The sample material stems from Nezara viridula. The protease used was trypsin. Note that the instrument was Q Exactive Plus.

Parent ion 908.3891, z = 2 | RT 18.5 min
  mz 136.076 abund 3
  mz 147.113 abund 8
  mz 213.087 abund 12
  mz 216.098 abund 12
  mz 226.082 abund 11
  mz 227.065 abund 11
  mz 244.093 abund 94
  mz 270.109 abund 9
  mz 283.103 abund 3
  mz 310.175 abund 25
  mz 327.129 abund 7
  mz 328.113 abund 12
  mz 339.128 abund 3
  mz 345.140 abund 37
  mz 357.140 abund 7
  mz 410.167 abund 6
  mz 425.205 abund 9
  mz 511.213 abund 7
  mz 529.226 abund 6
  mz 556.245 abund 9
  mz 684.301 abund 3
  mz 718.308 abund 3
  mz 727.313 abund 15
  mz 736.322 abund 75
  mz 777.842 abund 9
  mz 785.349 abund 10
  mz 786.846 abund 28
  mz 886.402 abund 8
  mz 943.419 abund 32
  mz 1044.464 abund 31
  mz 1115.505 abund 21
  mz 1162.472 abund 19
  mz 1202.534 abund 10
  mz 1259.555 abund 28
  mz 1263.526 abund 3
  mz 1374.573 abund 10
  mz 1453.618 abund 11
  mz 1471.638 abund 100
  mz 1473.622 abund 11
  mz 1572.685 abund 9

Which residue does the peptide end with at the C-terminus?
Residue: lysine (K).

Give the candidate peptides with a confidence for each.
NETPDGSATGTTQMDYK - almost certain, 99%

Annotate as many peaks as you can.
immonium Y (136.076), y1 (147.113), int PD (213.087), a2 (216.098), b2-H2O (226.082), b2-NH3 (227.065), b2 (244.093), int PDG (270.109), y2 (310.175), b3-H2O (327.129), b3-NH3 (328.113), b3 (345.140), int PDGS (357.140), y3 (425.205), int PDGSAT (529.226), y4 (556.245), y5 (684.301), y14-H2O++ (727.313), y14++ (736.322), y15-H2O++ (777.842), y6 (785.349), y15++ (786.846), y7 (886.402), y8 (943.419), y9 (1044.464), y10 (1115.505), y11 (1202.534), y12 (1259.555), y13 (1374.573), y14-H2O (1453.618), y14 (1471.638), y15 (1572.685)

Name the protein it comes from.
alpha-glucosidase (NEZAVI_LOCUS4851, A0A9P0E5J9), residues 319 to 335.

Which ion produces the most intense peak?
That's y14 at m/z 1471.638, in other words the last 14 residues (PDGSATGTTQMDYK), charge 1+.

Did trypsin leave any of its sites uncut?
The peptide contains none.